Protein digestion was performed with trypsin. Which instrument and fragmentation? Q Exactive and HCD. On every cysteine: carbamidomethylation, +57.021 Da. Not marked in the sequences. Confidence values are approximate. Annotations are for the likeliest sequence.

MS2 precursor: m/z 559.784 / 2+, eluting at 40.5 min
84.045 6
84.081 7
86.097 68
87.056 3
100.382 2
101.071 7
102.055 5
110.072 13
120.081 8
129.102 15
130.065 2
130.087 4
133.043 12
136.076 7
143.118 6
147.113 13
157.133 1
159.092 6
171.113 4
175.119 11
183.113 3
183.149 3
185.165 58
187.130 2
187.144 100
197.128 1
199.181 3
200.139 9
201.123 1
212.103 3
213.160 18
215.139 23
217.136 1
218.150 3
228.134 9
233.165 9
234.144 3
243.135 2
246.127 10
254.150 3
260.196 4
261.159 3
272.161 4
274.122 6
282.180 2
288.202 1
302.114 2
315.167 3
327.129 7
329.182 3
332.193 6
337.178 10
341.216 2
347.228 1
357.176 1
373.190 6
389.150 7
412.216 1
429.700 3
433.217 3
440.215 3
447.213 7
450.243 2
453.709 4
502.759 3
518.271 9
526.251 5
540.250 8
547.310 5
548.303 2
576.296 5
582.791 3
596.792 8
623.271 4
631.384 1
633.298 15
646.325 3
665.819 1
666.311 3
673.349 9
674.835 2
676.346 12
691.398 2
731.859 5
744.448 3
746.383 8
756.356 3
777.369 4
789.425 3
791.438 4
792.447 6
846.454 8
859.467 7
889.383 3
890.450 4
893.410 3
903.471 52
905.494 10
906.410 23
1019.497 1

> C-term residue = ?
Lysine, K.

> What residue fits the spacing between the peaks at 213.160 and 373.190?
The separation is 160.030, consistent with cysteine (C) with carbamidomethylation at residue mass 160.031.

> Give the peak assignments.
imm L/I 86.097
a2 185.165
y7 906.410
b2 213.160
y1-H2O 129.102
y5 633.298
y1 147.113
imm C(cam) 133.043
y2-H2O 200.139
y4 518.271
y6 746.383
imm K-NH3 84.081
internal-CID 389.150
imm W 159.092
b3 373.190
y3 332.193
y1-NH3 130.087
y7 2+ 453.709
y3-NH3 315.167
y7-NH3 889.383
imm N 87.056
y2 218.150
y8 1019.497
y2-NH3 201.123

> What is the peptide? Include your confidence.
1. VICIDWNAK - probable, 90%
Looks chimeric with: TLGGLEMQIR, 2+, precursor 559.31. Ions: y1 175.119, b2 215.139, b3 272.161, y2 288.202, b4 329.182, y5 676.346, y6 789.425, y7 846.454, y8 903.471